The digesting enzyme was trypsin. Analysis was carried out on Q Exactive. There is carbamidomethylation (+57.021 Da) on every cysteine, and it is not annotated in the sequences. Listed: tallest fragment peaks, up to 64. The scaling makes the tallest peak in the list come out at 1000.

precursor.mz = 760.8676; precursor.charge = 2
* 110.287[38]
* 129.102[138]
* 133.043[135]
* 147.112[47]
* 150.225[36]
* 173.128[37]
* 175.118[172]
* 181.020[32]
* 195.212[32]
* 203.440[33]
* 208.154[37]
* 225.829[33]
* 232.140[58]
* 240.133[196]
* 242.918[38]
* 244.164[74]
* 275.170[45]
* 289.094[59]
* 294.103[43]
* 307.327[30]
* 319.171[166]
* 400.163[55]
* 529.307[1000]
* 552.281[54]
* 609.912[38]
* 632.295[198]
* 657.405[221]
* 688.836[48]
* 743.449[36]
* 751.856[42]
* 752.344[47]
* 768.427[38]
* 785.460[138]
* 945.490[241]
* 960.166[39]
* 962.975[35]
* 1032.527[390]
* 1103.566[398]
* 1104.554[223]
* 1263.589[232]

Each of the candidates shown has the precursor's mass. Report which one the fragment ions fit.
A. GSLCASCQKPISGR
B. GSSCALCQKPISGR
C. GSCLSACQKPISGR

(A)
Matched b and y ion counts: 13 for A, 8 for B and 10 for C.

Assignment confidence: firm, 99%
Ions assigned: imm. C(cam) at 133.043, y1 at 175.118, y2 at 232.140, b3-H2O at 240.133, internal CQ at 289.094, y3 at 319.171, b4-H2O at 400.163, y5 at 529.307, y10^2+ at 552.281, y11^2+ at 632.295, y6 at 657.405, y12^2+ at 688.836, prec-H2O^2+ at 751.856, y7-NH3 at 768.427, y7 at 785.460, y8 at 945.490, y9 at 1032.527, y10 at 1103.566, y11 at 1263.589